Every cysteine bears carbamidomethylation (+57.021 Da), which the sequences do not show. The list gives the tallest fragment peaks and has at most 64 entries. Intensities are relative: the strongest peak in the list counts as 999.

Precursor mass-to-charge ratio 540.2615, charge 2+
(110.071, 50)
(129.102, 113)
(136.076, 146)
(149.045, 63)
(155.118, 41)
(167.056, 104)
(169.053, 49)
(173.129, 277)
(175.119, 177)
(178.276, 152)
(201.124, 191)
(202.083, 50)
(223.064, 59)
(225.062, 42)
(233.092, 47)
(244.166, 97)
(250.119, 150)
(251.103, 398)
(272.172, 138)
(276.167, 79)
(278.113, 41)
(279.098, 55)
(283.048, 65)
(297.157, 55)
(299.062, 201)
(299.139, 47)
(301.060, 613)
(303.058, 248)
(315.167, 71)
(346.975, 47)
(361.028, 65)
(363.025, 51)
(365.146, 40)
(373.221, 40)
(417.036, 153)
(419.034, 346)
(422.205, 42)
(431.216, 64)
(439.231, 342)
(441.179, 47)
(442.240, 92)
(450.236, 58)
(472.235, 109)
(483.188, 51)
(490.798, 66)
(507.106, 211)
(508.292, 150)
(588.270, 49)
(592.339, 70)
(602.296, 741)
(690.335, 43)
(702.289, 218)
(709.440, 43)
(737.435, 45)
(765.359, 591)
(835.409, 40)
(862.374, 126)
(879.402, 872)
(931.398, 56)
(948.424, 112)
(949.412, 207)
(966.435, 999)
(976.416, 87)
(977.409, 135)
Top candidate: ISNS[+79.9663]PEKPK
Confidence: fairly high, 95%
Modifications: phosphorylation on S4 | Chemical formula: C43H75N12O18P | Error: +2.3 ppm | Matched intensity: 36% | Bond coverage: 4 of 8 | Neutral mass: 1078.508 Da
Peaks accounted for:
(110.071, 50) = ?
(129.102, 113) = y1-H2O
(136.076, 146) = ?
(149.045, 63) = ?
(155.118, 41) = ?
(167.056, 104) = ?
(169.053, 49) = ?
(173.129, 277) = a2
(175.119, 177) = ?
(178.276, 152) = ?
(201.124, 191) = b2
(202.083, 50) = ?
(223.064, 59) = ?
(225.062, 42) = ?
(233.092, 47) = ?
(244.166, 97) = y2
(250.119, 150) = ?
(251.103, 398) = ?
(272.172, 138) = ?
(276.167, 79) = ?
(278.113, 41) = ?
(279.098, 55) = ?
(283.048, 65) = ?
(297.157, 55) = b3-H2O
(299.062, 201) = ?
(299.139, 47) = ?
(301.060, 613) = ?
(303.058, 248) = ?
(315.167, 71) = b3
(346.975, 47) = ?
(361.028, 65) = ?
(363.025, 51) = ?
(365.146, 40) = ?
(373.221, 40) = ?
(417.036, 153) = ?
(419.034, 346) = ?
(422.205, 42) = ?
(431.216, 64) = ?
(439.231, 342) = ?
(441.179, 47) = ?
(442.240, 92) = ?
(450.236, 58) = ?
(472.235, 109) = ?
(483.188, 51) = ?
(490.798, 66) = ?
(507.106, 211) = ?
(508.292, 150) = ?
(588.270, 49) = ?
(592.339, 70) = ?
(602.296, 741) = ?
(690.335, 43) = ?
(702.289, 218) = ?
(709.440, 43) = ?
(737.435, 45) = ?
(765.359, 591) = y6
(835.409, 40) = ?
(862.374, 126) = y7-NH3
(879.402, 872) = y7
(931.398, 56) = ?
(948.424, 112) = y8-H2O
(949.412, 207) = y8-NH3
(966.435, 999) = y8
(976.416, 87) = ?
(977.409, 135) = ?

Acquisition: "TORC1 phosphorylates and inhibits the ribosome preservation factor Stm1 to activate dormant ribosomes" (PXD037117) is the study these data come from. Organisms in this study: Saccharomyces cerevisiae and Homo sapiens. Sample conditions: extract: phosphopeptides (Fe(III)-IMAC enrichment). Mass spectrometer: Orbitrap Fusion Lumos.